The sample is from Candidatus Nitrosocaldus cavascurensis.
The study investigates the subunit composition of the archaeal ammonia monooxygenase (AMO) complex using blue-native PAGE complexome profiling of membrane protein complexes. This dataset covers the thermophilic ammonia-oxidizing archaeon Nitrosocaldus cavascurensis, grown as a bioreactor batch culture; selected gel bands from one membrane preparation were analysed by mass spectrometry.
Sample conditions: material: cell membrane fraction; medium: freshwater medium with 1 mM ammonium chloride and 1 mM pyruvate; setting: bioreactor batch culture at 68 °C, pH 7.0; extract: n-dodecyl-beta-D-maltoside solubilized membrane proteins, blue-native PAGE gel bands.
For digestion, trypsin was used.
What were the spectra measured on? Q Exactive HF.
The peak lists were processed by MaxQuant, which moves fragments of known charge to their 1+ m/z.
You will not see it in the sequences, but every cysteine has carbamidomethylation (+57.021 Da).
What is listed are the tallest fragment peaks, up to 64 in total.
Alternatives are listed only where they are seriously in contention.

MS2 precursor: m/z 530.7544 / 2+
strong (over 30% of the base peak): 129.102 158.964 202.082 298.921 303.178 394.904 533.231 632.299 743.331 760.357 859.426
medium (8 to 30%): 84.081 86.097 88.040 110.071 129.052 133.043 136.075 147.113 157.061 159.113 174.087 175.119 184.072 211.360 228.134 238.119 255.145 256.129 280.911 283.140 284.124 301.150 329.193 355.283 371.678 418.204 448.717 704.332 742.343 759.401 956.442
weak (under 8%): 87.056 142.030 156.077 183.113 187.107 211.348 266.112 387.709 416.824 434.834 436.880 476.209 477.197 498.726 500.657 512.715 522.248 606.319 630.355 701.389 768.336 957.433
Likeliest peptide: NSVQVDDAGR
Est. probability: 99%
Modifications: none | Elemental formula: C41H69N15O18 | Calculated monoisotopic mass: 1059.4945 Da | Error: -0.2 ppm | Intensity explained: 54% | Protein: Type 2 DNA topoisomerase 6 subunit B (top6B, A0A2K5ARN6) | Organism: Candidatus Nitrosocaldus | Neutral mass: 1059.494 Da
What each peak is:
| m/z | ion |
|---|---|
| 87.056 | a1 |
| 88.040 | immonium D |
| 159.113 | int(SV-CO) |
| 174.087 | a2 |
| 175.119 | y1 |
| 184.072 | b2-H2O |
| 187.107 | int(SV) |
| 202.082 | b2 |
| 228.134 | int(VQ) |
| 283.140 | b3-H2O |
| 284.124 | b3-NH3 |
| 301.150 | b3 |
| 303.178 | y3 |
| 371.678 | y7-H2O 2+ |
| 418.204 | y4 |
| 533.231 | y5 |
| 632.299 | y6 |
| 742.343 | y7-H2O |
| 743.331 | y7-NH3 |
| 760.357 | y7 |
| 859.426 | y8 |